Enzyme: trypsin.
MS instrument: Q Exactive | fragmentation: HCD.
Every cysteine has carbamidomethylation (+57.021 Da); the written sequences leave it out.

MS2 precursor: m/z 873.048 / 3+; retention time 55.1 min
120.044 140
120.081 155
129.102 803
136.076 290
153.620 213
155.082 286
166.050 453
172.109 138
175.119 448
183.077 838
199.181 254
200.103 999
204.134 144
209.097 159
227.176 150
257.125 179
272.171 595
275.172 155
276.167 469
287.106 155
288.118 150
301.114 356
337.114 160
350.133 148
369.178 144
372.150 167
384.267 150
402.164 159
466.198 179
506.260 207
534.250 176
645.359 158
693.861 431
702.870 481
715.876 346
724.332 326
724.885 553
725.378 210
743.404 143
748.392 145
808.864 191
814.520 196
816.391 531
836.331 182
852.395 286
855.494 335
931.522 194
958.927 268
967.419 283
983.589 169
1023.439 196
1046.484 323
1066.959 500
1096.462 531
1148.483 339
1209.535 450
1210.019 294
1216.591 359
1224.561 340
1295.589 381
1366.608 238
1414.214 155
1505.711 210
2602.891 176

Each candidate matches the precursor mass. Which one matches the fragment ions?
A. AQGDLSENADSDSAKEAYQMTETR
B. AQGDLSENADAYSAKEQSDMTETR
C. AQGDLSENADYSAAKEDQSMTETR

The peptide is AQGDLSENADYSAAKEDQSMTETR (C). b and y ions matched in the spectrum: 11 for A, 15 for B and 18 for C.

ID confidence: very high, 99%
Peak assignments:
immonium Y	136.076
a2	172.109
y1	175.119
b2-NH3	183.077
b2	200.103
b3	257.125
y2	276.167
int QGD	301.114
int ADY	350.133
b4	372.150
int SENA	402.164
y4	506.260
y6	724.332
y14^2	808.864
y7	852.395
y17^2	958.927
y8	967.419
y18^2	1023.439
y19^2	1066.959
y9	1096.462
y22^2	1209.535
y10	1224.561
y11	1295.589
y12	1366.608